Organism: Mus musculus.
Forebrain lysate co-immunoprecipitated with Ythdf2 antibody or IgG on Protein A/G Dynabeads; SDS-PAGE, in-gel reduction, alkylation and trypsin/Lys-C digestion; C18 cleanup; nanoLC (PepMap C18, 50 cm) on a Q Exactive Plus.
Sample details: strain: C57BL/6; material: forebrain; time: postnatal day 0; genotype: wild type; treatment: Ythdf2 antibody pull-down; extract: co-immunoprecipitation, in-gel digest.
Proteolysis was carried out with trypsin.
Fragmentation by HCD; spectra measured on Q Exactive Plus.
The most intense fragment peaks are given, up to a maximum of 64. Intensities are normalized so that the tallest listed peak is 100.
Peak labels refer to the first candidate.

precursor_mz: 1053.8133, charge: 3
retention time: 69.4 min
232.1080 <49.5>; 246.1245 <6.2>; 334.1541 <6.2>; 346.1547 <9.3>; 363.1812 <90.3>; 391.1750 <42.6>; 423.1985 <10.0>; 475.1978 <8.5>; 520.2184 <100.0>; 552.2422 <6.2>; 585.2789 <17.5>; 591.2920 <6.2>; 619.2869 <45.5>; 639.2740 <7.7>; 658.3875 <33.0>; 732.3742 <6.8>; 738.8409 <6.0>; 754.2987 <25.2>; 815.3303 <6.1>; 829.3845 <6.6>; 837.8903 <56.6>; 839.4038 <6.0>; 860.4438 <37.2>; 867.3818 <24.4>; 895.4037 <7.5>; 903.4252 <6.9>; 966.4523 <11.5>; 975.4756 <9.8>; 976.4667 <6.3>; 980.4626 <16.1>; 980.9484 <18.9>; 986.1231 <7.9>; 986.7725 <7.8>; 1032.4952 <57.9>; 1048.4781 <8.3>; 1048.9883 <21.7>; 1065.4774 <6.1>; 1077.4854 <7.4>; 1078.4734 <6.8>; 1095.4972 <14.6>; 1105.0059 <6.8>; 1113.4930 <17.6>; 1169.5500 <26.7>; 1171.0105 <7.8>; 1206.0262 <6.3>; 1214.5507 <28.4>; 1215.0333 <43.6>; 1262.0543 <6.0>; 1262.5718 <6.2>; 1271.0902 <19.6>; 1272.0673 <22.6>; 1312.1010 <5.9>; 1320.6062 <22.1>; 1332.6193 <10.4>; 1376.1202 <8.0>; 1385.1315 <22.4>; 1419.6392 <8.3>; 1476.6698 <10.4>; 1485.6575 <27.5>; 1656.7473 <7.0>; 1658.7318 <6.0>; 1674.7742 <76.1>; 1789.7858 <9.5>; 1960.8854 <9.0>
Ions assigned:
mz,ion
658.3875,y5
860.4438,y7
975.4756,y8
1032.4952,y9
1169.5500,y10
585.2789,y10^2
1332.6193,y11
1419.6392,y12
1476.6698,y13
738.8409,y13^2
1674.7742,y15
837.8903,y15^2
1789.7858,y16
895.4037,y16^2
980.4626,y18^2
1048.9883,y19^2
1113.4930,y20^2
1171.0105,y21^2
1214.5507,y22^2
1271.0902,y23^2
1320.6062,y24^2
1385.1315,y25^2
391.1750,b2
520.2184,b3
619.2869,b4
732.3742,b5
1485.6575,b12
1656.7473,y15-H2O
829.3845,y15-NH3^2
1105.0059,y20-NH3^2
1206.0262,y22-NH3^2
1262.0543,y23-H2O^2
1262.5718,y23-NH3^2
1312.1010,y24-NH3^2
1376.1202,y25-H2O^2
363.1812,a2
591.2920,a4
423.1985,HGID internal
Call: [Carbamidomethyl]-FWEVISDEHGIDPTGSYHGDSDLQLER
Confidence in the match: 0.70
Lower-ranked matches: anything else (0.30)
Observed mass: 3158.418 Da